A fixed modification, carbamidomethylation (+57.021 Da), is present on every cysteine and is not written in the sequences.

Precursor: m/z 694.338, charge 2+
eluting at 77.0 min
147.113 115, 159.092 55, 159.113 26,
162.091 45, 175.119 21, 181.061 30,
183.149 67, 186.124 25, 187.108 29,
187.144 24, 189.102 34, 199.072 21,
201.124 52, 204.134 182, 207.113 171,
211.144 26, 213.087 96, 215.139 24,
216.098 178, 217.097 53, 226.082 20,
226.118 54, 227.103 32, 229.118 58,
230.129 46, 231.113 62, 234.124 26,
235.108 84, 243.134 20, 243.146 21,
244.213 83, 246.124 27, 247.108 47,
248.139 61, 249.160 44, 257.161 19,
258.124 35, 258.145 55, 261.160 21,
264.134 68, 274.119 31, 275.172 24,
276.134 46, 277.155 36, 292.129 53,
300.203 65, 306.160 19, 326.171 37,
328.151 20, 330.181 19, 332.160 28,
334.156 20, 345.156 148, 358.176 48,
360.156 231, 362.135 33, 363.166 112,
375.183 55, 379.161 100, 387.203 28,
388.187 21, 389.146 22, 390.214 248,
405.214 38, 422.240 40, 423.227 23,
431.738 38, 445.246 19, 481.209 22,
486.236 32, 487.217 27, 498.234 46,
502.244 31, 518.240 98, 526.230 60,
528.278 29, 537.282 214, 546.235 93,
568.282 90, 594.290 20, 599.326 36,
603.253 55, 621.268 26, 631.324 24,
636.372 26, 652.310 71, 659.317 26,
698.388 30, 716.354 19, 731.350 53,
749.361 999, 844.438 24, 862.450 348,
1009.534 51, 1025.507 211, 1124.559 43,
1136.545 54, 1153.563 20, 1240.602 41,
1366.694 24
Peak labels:
y1	147.113
y2	204.134
y3	390.214
y4	537.282
y5	652.310
y6	749.361
y6++	375.183
y7	862.450
y8	1025.507
y9	1153.563
y10	1240.602
b2	235.108
b3	363.166
b4	526.230
y2-H2O	186.124
y2-NH3	187.108
y6-H2O	731.350
y7-H2O	844.438
y9-NH3	1136.545
y9-H2O++	568.282
b2-H2O	217.097
b3-H2O	345.156
a2	207.113
a4	498.234
internal LP-CO	183.149
internal LP	211.144
internal PD	213.087
internal SQ	216.098
internal YL-CO	249.160
internal QY-CO	264.134
internal YL	277.155
internal QY	292.129
internal FW-CO	306.160
internal LPD	326.171
internal FW	334.156
internal PDF	360.156
internal SQY	379.161
internal QYL	405.214
internal PDFW	546.235
internal PDFWG	603.253
immonium W	159.092
Peptide: FSQYLPDFWGK
Assignment confidence: 0.99
Cleavages seen: 10 of 10
Observed mass: 1386.661 Da
Another precursor seems to contribute: QFVELVNKDFPETLFQK [z=3] - y2 275.172, b2 276.134, y3 422.240, y5 636.372, y8 1009.534, y9 1124.559, y11 1366.694

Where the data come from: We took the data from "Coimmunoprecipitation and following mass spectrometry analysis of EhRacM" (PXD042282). The sample was sourced from Entamoeba histolytica HM-1:IMSS. DSP crosslinking, anti-HA agarose immunoprecipitation, HA-peptide elution; SP3 cleanup, reduction/alkylation, on-bead trypsin digestion; nanoLC C18 reverse-phase, Orbitrap Fusion Lumos DDA with HCD; Mascot/Scaffold search. Experimental condition: strain: HM-1:IMSS; material: trophozoites; genotype: HA-EhRacM overexpression; treatment: DSP crosslinking; medium: BIS medium; extract: anti-HA co-immunoprecipitation eluate. Cleaved with trypsin. The mass spectrometer used for acquisition was Orbitrap Fusion Lumos.